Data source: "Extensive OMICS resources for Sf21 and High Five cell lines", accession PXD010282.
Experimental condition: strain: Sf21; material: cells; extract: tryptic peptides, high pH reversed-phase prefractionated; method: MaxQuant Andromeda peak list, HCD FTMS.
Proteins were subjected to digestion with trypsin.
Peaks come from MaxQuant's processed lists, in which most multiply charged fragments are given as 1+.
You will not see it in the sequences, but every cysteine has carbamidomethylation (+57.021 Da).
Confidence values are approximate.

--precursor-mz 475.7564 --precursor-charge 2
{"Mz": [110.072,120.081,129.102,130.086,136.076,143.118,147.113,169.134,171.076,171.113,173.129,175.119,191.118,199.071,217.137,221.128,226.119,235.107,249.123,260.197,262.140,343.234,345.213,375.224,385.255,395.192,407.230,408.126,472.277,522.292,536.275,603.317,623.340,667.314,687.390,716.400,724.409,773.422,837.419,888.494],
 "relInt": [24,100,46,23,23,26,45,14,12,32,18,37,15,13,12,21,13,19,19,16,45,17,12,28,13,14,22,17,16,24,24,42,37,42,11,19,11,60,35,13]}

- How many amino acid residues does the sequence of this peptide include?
  It has 8 residues.

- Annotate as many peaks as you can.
  y1+ +K = 147.113 | y2+ +I = 260.197 | y3+ +M(ox) = 407.230 | y4+ +E = 536.275 | y5+ +M = 667.314 | y7+ +GL = 837.419 | b2+ +LG = 171.113 | y1-H2O+ = 129.102 | y1-NH3+ = 130.086 | y3-CH4SO+ = 343.234 | y4-CH4SO+ = 472.277 | y5-CH4SO+ = 603.317 | y6-CH4SO+ = 716.400 | y7-CH4SO+ = 773.422 | a2+ = 143.118 | int. MEM(ox) = 408.126

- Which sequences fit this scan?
  1. LGLMEM(ox)IK, 99%

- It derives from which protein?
  Glycerol-3-phosphate dehydrogenase [NAD(+)] (LOC118268149, A0A9R0D2Z8, Spodoptera frugiperda), residues 235 to 242 (shared; other genes: 2).

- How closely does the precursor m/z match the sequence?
  Theory gives m/z 475.7561; the error is then +0.6 ppm.

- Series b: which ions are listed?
  b2.

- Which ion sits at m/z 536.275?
  m/z 536.275 is identified as y4+, representing the last 4 residues (EMIK), charge 1+.